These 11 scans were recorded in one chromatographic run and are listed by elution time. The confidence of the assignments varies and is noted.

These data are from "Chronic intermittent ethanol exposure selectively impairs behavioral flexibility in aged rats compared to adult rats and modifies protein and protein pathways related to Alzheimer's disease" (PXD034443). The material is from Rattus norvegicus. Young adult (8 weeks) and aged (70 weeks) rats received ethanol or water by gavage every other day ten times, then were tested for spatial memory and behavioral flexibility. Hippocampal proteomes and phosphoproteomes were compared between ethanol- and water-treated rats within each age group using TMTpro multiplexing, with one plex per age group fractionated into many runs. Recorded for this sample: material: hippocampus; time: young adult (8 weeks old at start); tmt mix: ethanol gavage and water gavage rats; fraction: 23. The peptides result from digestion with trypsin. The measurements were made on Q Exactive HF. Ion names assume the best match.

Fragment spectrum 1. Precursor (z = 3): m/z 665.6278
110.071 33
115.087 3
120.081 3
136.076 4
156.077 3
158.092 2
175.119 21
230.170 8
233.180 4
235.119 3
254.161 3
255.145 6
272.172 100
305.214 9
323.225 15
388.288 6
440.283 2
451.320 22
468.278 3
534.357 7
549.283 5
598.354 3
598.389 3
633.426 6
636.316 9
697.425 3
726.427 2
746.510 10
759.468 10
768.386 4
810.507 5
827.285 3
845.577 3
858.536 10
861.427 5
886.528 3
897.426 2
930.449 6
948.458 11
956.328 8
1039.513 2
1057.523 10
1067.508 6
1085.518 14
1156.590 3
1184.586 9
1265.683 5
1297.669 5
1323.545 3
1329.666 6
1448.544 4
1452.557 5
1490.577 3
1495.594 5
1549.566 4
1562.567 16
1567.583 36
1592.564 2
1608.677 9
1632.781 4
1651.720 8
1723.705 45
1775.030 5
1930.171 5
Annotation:
m/z 175.12: y1 +R
m/z 272.17: y2 +P
m/z 768.39: b4
m/z 897.43: b5 +E
m/z 1323.55: b9
m/z 1608.68: b12 +VAD
m/z 1723.71: b13 +D
m/z 158.09: y1-NH3
m/z 254.16: y2-H2O
m/z 255.15: y2-NH3
m/z 136.08: imm(Y)
m/z 305.21: whole tag
Possible identities:
#1 (tmtpro)-GQYDEMGESVADDPR plus a sodium ion in place of a proton (+21.982 Da), site not determined | 40%

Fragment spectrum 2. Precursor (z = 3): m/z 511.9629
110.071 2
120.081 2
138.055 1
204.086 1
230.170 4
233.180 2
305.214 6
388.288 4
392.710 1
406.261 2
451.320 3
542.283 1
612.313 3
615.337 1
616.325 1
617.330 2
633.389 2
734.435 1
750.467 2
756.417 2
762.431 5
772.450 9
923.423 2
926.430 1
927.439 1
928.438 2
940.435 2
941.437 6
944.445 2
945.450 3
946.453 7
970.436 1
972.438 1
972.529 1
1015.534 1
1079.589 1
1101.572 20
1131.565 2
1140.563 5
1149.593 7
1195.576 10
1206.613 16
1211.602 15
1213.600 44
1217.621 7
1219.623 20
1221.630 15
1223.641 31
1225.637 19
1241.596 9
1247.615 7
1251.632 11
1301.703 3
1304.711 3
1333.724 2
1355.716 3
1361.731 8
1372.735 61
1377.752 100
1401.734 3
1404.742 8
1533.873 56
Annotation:
m/z 451.32: y1 +K(tmtpro)
m/z 772.45: y4 +LGE(na)
m/z 1015.53: y6 +NE
m/z 406.26: b1 +(tmtpro)-T
m/z 633.39: b3 +IN
m/z 762.43: b4 +E
m/z 734.44: a4
m/z 1533.87: precursor
m/z 305.21: whole tag
Possible identities:
#1 (tmtpro)-TINELGEK(tmtpro) with a sodium ion in place of a proton (+21.982 Da) (unlocalised) | 40%

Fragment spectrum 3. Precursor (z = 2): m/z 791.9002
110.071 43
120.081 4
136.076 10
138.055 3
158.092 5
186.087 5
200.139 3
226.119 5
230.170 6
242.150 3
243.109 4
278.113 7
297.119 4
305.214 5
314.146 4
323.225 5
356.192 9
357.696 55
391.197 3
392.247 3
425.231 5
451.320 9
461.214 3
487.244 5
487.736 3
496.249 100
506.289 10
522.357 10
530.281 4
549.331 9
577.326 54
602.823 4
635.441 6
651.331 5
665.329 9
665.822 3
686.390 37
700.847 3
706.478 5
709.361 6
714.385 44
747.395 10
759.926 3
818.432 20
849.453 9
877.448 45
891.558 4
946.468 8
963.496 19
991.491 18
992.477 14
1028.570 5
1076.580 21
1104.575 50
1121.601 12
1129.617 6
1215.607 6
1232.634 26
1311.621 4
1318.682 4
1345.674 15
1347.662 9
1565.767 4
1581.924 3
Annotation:
m/z 392.25: b1 +(tmtpro)-S
m/z 506.29: b2 +N
m/z 577.33: b3 +A
m/z 714.39: b4 +H
m/z 877.45: b5 +Y
m/z 991.49: b6 +N
m/z 496.25: b6 2+
m/z 1104.58: b7 +L
m/z 1232.63: b8 +Q
m/z 709.36: b10 2+ +NA
m/z 461.21: y4-H2O
m/z 487.24: b6-H2O 2+
m/z 487.74: b6-NH3 2+
m/z 1215.61: b8-NH3
m/z 665.33: b9-NH3 2+
m/z 700.85: b10-NH3 2+
m/z 549.33: a3
m/z 686.39: a4
m/z 849.45: a5
m/z 963.50: a6
m/z 1076.58: a7
m/z 158.09: int NA-CO
m/z 186.09: int NA
m/z 242.15: int LQ
m/z 243.11: int QN
m/z 278.11: int YN
m/z 314.15: int QNA
m/z 356.19: int NLQ
m/z 391.20: int YNL
m/z 110.07: imm(H)
m/z 120.08: imm(F)
m/z 136.08: imm(Y)
m/z 305.21: whole tag
Possible identities:
#1 (tmtpro)-SNAHYNLQNAF | 99%

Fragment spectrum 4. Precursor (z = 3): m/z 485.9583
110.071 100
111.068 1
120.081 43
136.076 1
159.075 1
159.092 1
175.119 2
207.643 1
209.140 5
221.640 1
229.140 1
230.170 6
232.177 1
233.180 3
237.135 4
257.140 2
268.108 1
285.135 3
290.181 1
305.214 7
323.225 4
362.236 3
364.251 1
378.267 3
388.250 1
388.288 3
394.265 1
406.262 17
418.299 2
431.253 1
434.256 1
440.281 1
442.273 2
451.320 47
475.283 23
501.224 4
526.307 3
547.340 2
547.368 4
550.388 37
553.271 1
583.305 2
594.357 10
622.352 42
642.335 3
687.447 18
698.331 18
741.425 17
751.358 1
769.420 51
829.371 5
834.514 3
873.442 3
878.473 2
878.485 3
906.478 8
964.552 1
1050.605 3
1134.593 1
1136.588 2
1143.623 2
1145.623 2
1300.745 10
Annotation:
m/z 451.32: y1 +K(tmtpro)
m/z 550.39: y2 +V
m/z 687.45: y3 +H
m/z 834.51: y4 +F
m/z 1050.61: y6 +S(-h2o)F
m/z 406.26: b1 +(tmtpro)-T
m/z 475.28: b2 +S(-h2o)
m/z 622.35: b3 +F
m/z 769.42: b4 +F
m/z 906.48: b5 +H
m/z 964.55: y5-NH3
m/z 378.27: a1
m/z 594.36: a3
m/z 741.43: a4
m/z 878.49: a5
m/z 209.14: int HV-CO
m/z 237.14: int HV
m/z 257.14: int FH-CO
m/z 285.14: int FH
m/z 501.22: int S(-h2o)FFH
m/z 110.07: imm(H)
m/z 120.08: imm(F)
m/z 305.21: whole tag
Possible identities:
#1 (tmtpro)-TS(-h2o)FFHVK(tmtpro) | 90%

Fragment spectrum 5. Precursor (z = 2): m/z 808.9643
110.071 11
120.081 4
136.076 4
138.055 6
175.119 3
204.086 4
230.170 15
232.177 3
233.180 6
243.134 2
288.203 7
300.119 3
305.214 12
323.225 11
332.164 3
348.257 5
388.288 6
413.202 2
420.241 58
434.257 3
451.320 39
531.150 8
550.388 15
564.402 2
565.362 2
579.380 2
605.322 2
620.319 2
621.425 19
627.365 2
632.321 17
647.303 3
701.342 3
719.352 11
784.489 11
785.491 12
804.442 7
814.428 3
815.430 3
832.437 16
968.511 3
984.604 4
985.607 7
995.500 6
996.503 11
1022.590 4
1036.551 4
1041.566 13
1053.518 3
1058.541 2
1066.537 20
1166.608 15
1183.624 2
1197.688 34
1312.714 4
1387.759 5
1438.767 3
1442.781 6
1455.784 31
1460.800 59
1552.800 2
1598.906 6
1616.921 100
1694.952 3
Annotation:
m/z 451.32: y1 +K(tmtpro)
m/z 550.39: y2 +V
m/z 621.43: y3 +A
m/z 784.49: y4 +Y
m/z 984.60: y6 +SI
m/z 420.24: b1 +(tmtpro)-D
m/z 632.32: b3 +PD
m/z 719.35: b4 +S
m/z 832.44: b5 +I
m/z 995.50: b6 +Y
m/z 1066.54: b7 +A
m/z 701.34: b4-H2O
m/z 814.43: b5-H2O
m/z 804.44: a5
m/z 300.12: int PDS
m/z 413.20: int PDSI
m/z 647.30: int PDSIYA
m/z 136.08: imm(Y)
m/z 305.21: whole tag
m/z 785.49: y4 iso1
m/z 815.43: b5-H2O iso1
m/z 985.61: y6 iso1
m/z 996.50: b6 iso1
Possible identities:
#1 (tmtpro)-DPDSIYAVK(tmtpro) via the M+1 peak | 99%

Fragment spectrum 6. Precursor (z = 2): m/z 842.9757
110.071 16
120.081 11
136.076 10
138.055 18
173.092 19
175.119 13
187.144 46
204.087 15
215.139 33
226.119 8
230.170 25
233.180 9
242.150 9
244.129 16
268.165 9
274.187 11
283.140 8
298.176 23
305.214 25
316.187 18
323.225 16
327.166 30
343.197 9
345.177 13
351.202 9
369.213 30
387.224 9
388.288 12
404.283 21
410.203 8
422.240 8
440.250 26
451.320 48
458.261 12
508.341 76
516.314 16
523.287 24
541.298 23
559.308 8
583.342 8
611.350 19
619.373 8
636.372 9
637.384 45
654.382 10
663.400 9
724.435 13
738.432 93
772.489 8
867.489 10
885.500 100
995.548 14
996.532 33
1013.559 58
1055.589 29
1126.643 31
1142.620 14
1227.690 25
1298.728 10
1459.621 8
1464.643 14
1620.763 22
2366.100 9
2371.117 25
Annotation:
m/z 451.32: y1 +K(tmtpro)
m/z 508.34: y2 +G
m/z 637.38: y3 +E
m/z 738.43: y4 +T
m/z 885.50: y5 +F
m/z 1013.56: y6 +Q
m/z 1126.64: y7 +L
m/z 1227.69: y8 +T
m/z 1298.73: y9 +A
m/z 215.14: b2 +TI
m/z 316.19: b3 +T
m/z 387.22: b4 +A
m/z 458.26: b5 +A
m/z 559.31: b6 +T
m/z 619.37: y3-H2O
m/z 867.49: y5-H2O
m/z 995.55: y6-H2O
m/z 996.53: y6-NH3
m/z 298.18: b3-H2O
m/z 369.21: b4-H2O
m/z 440.25: b5-H2O
m/z 541.30: b6-H2O
m/z 654.38: b7-H2O
m/z 187.14: a2
m/z 173.09: int TA
m/z 226.12: int TAA-H2O
m/z 242.15: int LQ
m/z 244.13: int TAA
m/z 343.20: int TLQ
m/z 345.18: int TAAT
m/z 120.08: imm(F)
m/z 305.21: whole tag
Possible identities:
#1 TITAATLQFTEGK(tmtpro) | 99%

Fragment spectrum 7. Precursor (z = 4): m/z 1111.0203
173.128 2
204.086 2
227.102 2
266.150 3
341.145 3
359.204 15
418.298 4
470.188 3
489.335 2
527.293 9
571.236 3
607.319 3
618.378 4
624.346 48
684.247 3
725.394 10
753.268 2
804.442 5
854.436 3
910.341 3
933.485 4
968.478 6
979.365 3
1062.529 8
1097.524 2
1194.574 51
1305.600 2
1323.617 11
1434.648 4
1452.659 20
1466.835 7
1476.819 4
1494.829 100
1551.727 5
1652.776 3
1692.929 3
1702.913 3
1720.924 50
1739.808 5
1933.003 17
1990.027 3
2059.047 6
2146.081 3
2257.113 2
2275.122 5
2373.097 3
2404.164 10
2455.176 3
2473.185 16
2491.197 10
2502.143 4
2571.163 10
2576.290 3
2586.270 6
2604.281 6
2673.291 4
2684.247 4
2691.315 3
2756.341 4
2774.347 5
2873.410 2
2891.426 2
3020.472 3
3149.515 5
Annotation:
m/z 359.20: y3 +PSR
m/z 527.29: y5 +PA
m/z 624.35: y6 +P
m/z 725.39: y7 +T
m/z 854.44: y8 +E
m/z 968.48: y9 +N
m/z 1097.52: y10 +E
m/z 1194.57: y11 +P
m/z 1323.62: y12 +E
m/z 1452.66: y13 +E
m/z 1551.73: y14 +V
m/z 1652.78: y15 +T
m/z 1739.81: y16 +S
m/z 418.30: b1 +(tmtpro)-L
m/z 489.34: b2 +A
m/z 618.38: b3 +E
m/z 804.44: b5 +GE
m/z 933.49: b6 +E
m/z 1062.53: b7 +E
m/z 1494.83: b8 +K(tmtpro)
m/z 1720.92: b10 +PE
m/z 1933.00: b12 +PD
m/z 1990.03: b13 +G
m/z 2373.10: b16 +S(ph)SE
m/z 2502.14: b17 +E
m/z 607.32: y6-NH3
m/z 1305.60: y12-H2O
m/z 1434.65: y13-H2O
m/z 1476.82: b8-H2O
m/z 1702.91: b10-H2O
m/z 2059.05: b14-H3PO4
m/z 2146.08: b15-H3PO4
m/z 2275.12: b16-H3PO4
m/z 2404.16: b17-H3PO4
m/z 2491.20: b18-H3PO4
m/z 2571.16: b18-H2O
m/z 2604.28: b19-H3PO4
m/z 2684.25: b19-H2O
m/z 2691.32: b20-H3PO4
m/z 2891.43: b22-H3PO4
m/z 3020.47: b23-H3PO4
m/z 3149.52: b24-H3PO4
m/z 1466.84: a8
m/z 1692.93: a10
m/z 227.10: int PE
m/z 266.15: int PPA
m/z 341.15: int PEN
m/z 470.19: int EPEN
m/z 571.24: int PENET
Possible identities:
#1 (tmtpro)-LAEGEEEK(tmtpro)PEPDGS(ph)SEESISTVEEPENETPPAPSR | 75%
#2 (tmtpro)-LAEGEEEK(tmtpro)PEPDGSS(ph)EESISTVEEPENETPPAPSR | 20%
Too few site-determining ions to place the modification firmly.

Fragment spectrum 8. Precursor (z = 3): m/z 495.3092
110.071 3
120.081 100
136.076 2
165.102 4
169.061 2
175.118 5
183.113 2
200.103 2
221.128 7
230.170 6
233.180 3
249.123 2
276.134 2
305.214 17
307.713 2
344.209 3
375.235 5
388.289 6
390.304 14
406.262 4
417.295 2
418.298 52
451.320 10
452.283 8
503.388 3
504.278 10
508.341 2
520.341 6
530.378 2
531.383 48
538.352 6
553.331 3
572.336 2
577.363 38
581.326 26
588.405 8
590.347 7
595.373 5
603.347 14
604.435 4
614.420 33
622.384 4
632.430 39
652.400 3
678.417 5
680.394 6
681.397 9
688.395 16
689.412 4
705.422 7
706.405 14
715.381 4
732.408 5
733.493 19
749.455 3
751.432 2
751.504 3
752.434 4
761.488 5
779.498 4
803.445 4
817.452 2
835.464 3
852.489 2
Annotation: no ion series assigned
Possible identities: no peptide assigned

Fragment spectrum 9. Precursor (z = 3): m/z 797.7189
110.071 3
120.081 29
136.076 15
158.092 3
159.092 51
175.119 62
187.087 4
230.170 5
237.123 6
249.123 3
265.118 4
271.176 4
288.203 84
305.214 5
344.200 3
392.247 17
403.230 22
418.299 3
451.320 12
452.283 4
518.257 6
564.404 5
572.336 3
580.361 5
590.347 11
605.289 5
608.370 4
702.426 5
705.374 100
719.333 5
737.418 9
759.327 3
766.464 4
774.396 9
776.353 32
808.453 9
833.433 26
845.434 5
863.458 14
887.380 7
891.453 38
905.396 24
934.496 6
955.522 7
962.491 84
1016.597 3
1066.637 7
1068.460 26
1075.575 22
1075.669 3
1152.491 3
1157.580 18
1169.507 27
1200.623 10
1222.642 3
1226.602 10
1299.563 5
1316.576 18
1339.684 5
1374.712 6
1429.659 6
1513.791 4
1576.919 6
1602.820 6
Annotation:
m/z 175.12: y1 +R
m/z 288.20: y2 +I
m/z 403.23: y3 +D
m/z 518.26: y4 +N(deam)
m/z 605.29: y5 +S
m/z 719.33: y6 +N
m/z 776.35: y7 +G
m/z 905.40: y8 +E
m/z 1068.46: y9 +Y
m/z 1169.51: y10 +T
m/z 1316.58: y11 +F
m/z 1429.66: y12 +L
m/z 392.25: b1 +(tmtpro)-S
m/z 590.35: b3 +PT
m/z 705.37: b4 +D
m/z 891.45: b5 +W
m/z 962.49: b6 +A
m/z 1075.58: b7 +L
m/z 1222.64: b8 +F
m/z 158.09: y1-NH3
m/z 271.18: y2-NH3
m/z 759.33: y7-NH3
m/z 887.38: y8-H2O
m/z 1152.49: y10-NH3
m/z 572.34: b3-H2O
m/z 863.46: a5
m/z 934.50: a6
m/z 237.12: int TY-CO
m/z 249.12: int FT
m/z 265.12: int TY
m/z 120.08: imm(F)
m/z 136.08: imm(Y)
m/z 159.09: imm(W)
m/z 305.21: whole tag
Possible identities:
#1 (tmtpro)-SPTDWALFTYEGNSN(deam)DIR | 99%

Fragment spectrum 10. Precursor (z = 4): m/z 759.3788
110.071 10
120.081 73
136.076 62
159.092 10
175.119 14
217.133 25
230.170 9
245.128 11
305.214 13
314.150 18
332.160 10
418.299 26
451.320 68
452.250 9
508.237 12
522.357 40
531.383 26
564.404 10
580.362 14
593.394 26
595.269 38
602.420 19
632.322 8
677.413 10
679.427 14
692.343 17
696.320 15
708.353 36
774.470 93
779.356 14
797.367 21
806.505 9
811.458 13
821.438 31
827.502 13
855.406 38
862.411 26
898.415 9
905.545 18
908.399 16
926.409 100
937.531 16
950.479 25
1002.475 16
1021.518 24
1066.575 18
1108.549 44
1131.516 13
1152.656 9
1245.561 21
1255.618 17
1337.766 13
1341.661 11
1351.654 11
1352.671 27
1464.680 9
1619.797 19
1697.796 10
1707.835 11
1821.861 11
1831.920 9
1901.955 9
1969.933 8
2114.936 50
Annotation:
m/z 451.32: y1 +K(tmtpro)
m/z 522.36: y2 +A
m/z 593.39: y3 +A
m/z 1619.80: y11
m/z 1821.86: y13 +DS
m/z 418.30: b1 +(tmtpro)-I
m/z 531.38: b2 +L
m/z 602.42: b3 +A
m/z 774.47: b5 +GD
m/z 937.53: b6 +Y
m/z 1066.58: b7 +E
m/z 120.08: imm(F)
m/z 136.08: imm(Y)
m/z 159.09: imm(W)
m/z 305.21: whole tag
Possible identities:
#1 (tmtpro)-ILAGDYEFDSPYWDDISQAAK(tmtpro) and a sodium ion in place of a proton (+21.982 Da), position not fixed by the fragments | 90%

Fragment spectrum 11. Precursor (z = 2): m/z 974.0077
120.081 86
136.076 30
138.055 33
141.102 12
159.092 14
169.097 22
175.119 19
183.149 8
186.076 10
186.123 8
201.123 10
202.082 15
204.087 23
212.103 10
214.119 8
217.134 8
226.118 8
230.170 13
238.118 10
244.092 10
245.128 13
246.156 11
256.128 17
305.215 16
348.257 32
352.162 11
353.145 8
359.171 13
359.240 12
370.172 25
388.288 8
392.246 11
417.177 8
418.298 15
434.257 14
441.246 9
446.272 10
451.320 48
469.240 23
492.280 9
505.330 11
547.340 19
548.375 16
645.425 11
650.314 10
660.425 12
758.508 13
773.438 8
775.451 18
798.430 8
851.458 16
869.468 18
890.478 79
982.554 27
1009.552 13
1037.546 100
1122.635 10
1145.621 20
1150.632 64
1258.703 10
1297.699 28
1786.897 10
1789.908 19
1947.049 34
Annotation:
m/z 650.31: y6
m/z 434.26: b1 +(tmtpro)-E
m/z 547.34: b2 +L
m/z 660.43: b3 +I
m/z 775.45: b4 +D
m/z 890.48: b5 +D
m/z 1037.55: b6 +F
m/z 1150.63: b7 +I
m/z 1297.70: b8 +F
m/z 1009.55: a6
m/z 1122.64: a7
m/z 238.12: int PAS-H2O
m/z 256.13: int PAS
m/z 370.17: int PASN
m/z 469.24: int PASNV
m/z 120.08: imm(F)
m/z 136.08: imm(Y)
m/z 305.22: whole tag
Possible identities:
#1 (tmtpro)-ELIDDFIFPASNVY | 99%